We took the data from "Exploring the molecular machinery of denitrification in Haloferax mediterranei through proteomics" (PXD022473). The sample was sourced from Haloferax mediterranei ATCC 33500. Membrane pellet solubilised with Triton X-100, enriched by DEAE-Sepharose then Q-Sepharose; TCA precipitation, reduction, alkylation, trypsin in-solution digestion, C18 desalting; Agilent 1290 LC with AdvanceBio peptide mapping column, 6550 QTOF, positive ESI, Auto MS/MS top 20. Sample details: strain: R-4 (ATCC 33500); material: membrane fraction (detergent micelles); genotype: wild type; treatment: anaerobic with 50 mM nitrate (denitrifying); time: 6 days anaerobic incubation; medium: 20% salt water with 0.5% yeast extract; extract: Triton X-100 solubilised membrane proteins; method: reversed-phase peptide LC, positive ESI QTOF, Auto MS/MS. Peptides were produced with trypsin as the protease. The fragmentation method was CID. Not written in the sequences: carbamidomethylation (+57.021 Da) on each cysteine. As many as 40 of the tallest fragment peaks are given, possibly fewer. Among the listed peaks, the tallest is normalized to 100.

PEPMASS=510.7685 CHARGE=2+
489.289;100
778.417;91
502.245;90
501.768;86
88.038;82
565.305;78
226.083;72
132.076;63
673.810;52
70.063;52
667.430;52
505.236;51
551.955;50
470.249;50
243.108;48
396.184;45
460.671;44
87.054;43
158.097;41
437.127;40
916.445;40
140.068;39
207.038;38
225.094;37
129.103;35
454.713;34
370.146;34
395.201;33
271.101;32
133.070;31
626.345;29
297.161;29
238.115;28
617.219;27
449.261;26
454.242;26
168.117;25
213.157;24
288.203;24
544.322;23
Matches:
1. NQGGVAVGYR | 0.90
Elemental formula: C43H69N15O14
Precursor error: +7.4 ppm
Bonds covered: 3 of 9
Measured neutral mass: 1019.522 Da
Residues whose order the peaks leave open: N1-Q2, G3-V5, A6-V7, G8-R10
Matched peaks: {"y8": 778.42, "parent-NH3++": 502.25, "parent-H2O++": 501.77, "y5": 565.31, "b2-NH3": 226.08, "b2": 243.11, "a1": 87.05, "b2-H2O": 225.09, "y3": 395.20}